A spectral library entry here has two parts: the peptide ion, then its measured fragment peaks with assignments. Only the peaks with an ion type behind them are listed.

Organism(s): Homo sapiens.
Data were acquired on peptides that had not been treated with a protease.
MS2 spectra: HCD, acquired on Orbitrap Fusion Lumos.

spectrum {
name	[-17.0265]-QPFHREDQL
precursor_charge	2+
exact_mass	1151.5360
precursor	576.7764
m/z, norm. int. [%], Ion
110.071, 9, Imm-H
120.081, 25, Imm-F
132.102, 21, y1
181.097, 11, a2
209.092, 9, b2
242.150, 13, y2-H2O
243.134, 14, y2-NH3
399.199, 15, y6++
447.199, 100, b7++
465.224, 16, a4
493.220, 13, b4
511.228, 79, b8++
567.766, 10, p-H2O++
568.264, 33, p-NH3++
649.319, 10, b5
660.332, 32, y5
778.363, 7, b6
797.388, 16, y6
893.391, 48, b7
944.463, 11, y7
1021.446, 10, b8
1022.447, 12, b8 M+1
}
Probability: 0.99

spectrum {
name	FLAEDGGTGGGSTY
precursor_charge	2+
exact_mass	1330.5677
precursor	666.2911
m/z, norm. int. [%], Ion
120.081, 54, Imm-F
136.076, 100, Imm-Y
159.076, 8, int GT
171.076, 12, int ST-H2O
182.081, 94, y1
185.128, 8, int LA
189.087, 10, int ST
201.087, 8, int AE
233.165, 90, a2
261.160, 67, b2
265.119, 15, y2-H2O
283.129, 58, y2
332.198, 15, b3
541.226, 8, y6
576.272, 11, b5
773.350, 8, b8-H2O
830.370, 8, b9-H2O
962.420, 9, b11
1031.437, 14, b12-H2O
1049.451, 9, b12
}
Probability: 0.99

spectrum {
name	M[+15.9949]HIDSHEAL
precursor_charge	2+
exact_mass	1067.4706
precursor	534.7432
m/z, norm. int. [%], Ion
110.071, 21, Imm-H
132.102, 10, y1
203.139, 10, y2
221.103, 22, b2-CH4SO
257.107, 5, b4++
285.102, 27, b2
354.142, 5, int SHE
369.155, 54, b6++
398.186, 13, b3
433.677, 100, b7++
452.225, 6, y8-H2O++
461.224, 12, y8++
469.196, 43, b8++
502.744, 24, p-CH4SO++
513.211, 10, b4
525.737, 5, p-H2O++
556.272, 10, y5
600.246, 7, b5
653.288, 11, y6-H2O
671.297, 12, y6
719.291, 6, b6-H2O
737.302, 13, b6
784.385, 24, y7
921.444, 7, y8
}
Probability: 0.99

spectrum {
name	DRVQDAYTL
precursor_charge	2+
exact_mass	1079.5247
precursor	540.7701
m/z, norm. int. [%], Ion
132.102, 22, y1
136.076, 38, Imm-Y
215.139, 12, y2-H2O
233.150, 46, y2
237.123, 5, int YT-CO
247.110, 4, int YT-H2O
255.109, 3, b2-NH3
265.118, 7, int YT
272.135, 4, b2
307.649, 3, b5++
343.165, 5, b6++
378.203, 7, y3-H2O
449.239, 2, y4-H2O
466.218, 3, b8-H2O++
475.222, 10, b8++
499.263, 8, b4
531.765, 26, p-H2O++
614.290, 46, b5
657.330, 2, a6
685.326, 70, b6
820.395, 33, a7
848.390, 100, b7
921.443, 9, a8
931.427, 14, b8-H2O
949.438, 25, b8
}
Probability: 0.99

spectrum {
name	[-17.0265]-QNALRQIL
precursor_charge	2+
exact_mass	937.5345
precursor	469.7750
m/z, norm. int. [%], Ion
114.091, 8, y1-H2O
132.102, 52, y1
226.082, 16, b2
245.186, 9, y2
269.126, 9, a3
285.167, 13, int RQ
297.119, 31, b3
382.208, 8, a4
410.203, 5, b4
512.319, 9, y4-NH3
529.345, 30, y4
538.310, 6, a5
549.276, 14, b5-NH3
566.305, 68, b5
642.432, 11, y5
666.367, 26, a6
677.338, 13, b6-NH3
694.363, 100, b6
713.470, 7, y6
779.453, 46, a7
807.447, 49, b7
}
Probability: 0.99

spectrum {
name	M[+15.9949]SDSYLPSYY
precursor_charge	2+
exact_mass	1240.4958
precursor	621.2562
m/z, norm. int. [%], Ion
136.076, 100, Imm-Y
157.097, 3, int PS-CO
167.082, 8, int PS-H2O
182.081, 35, y1
183.149, 6, int LP-CO
185.092, 8, int PS
211.144, 6, int LP
223.108, 6, int SY-CO
235.075, 5, b2
249.160, 18, int YL-CO
251.103, 7, int SY
277.155, 5, int YL
330.145, 8, int PSY-H2O
345.144, 24, y2
348.155, 6, int PSY
350.102, 8, b3
419.124, 3, b4-H2O
437.134, 5, b4
511.221, 4, y4-H2O
529.229, 20, y4
572.202, 5, a5
582.187, 13, b5-H2O
600.197, 10, b5
649.283, 8, b6-CH4SO
685.286, 5, a6
695.271, 9, b6-H2O
713.282, 19, b6
879.356, 4, b8-H2O
}
Probability: 0.99